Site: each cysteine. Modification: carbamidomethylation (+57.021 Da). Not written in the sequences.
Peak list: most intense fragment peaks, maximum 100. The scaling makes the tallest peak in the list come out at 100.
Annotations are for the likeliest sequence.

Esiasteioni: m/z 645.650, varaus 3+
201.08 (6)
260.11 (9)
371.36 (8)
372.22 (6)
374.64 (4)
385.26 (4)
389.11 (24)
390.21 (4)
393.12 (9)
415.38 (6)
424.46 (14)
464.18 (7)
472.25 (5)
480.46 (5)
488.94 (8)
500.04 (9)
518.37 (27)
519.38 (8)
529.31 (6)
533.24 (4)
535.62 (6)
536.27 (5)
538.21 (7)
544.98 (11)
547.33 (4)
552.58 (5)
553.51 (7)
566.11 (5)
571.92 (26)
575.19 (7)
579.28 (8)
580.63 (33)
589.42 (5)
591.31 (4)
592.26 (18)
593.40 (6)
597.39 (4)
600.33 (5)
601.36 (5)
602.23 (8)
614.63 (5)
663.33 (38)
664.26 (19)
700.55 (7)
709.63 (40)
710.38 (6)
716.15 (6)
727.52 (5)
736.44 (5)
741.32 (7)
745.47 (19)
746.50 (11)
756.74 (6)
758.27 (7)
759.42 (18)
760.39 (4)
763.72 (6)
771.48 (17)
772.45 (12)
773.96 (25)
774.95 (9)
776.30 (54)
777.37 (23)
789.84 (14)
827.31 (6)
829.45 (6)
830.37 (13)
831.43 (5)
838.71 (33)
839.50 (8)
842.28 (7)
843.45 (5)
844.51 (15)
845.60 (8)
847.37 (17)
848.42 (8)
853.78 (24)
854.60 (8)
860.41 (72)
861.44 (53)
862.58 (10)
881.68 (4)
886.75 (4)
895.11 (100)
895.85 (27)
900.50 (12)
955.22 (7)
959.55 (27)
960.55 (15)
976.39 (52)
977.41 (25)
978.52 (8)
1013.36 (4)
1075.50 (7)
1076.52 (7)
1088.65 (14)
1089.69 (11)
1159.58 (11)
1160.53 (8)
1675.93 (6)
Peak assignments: [(260.11, "y2"), (389.11, "y3"), (390.21, "y3 iso1"), (393.12, "b3"), (415.38, "b8-H2O²⁺"), (424.46, "b8²⁺"), (464.18, "b4"), (488.94, "b9²⁺"), (518.37, "y4"), (519.38, "y4 iso1"), (529.31, "b10-H2O²⁺"), (538.21, "b10²⁺"), (544.98, "y9²⁺"), (575.19, "b5-NH3"), (580.63, "y10²⁺"), (592.26, "b5"), (593.40, "b5 iso1"), (663.33, "b6"), (664.26, "b6 iso1"), (709.63, "b13²⁺"), (736.44, "y13²⁺"), (745.47, "y6"), (746.50, "y6 iso1"), (758.27, "b7-H2O"), (759.42, "b7-NH3"), (760.39, "b7-NH3 iso1"), (773.96, "b14²⁺"), (776.30, "b7"), (777.37, "b7 iso1"), (838.71, "b15²⁺"), (844.51, "y15-H2O²⁺"), (847.37, "b8"), (848.42, "b8 iso1"), (853.78, "y15²⁺"), (860.41, "y7"), (895.11, "b16²⁺"), (959.55, "y8"), (960.55, "y8 iso1"), (976.39, "b9"), (977.41, "b9 iso1"), (1075.50, "b10"), (1088.65, "y9"), (1089.69, "y9 iso1"), (1159.58, "y10"), (1160.53, "y10 iso1"), (1675.93, "b15")]
Candidate: NDYAQAIAEVDNIEEIK (prob. 99%)
Mods: none; Calculated monoisotopic mass: 1933.9269 Da; Source protein: Uncharacterized protein (mhp313, Q600Z0); Protein's organism: Mesomycoplasma hyopneumoniae; Neutral mass: 1933.928 Da; Order taken from the database: N1-D2, N12-I13

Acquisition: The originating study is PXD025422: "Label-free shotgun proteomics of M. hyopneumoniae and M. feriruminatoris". Species in the dataset: Mesomycoplasma hyopneumoniae 232 and Mycoplasma feriruminatoris. The sample: strain: 232; material: cells; medium: Hayflick medium without glucose with 0.5% sodium pyruvate; time: 48 h growth. Protein cleavage by trypsin. Instrument: LTQ Orbitrap Velos, CID. Fragment m/z values are accurate only to about 0.5.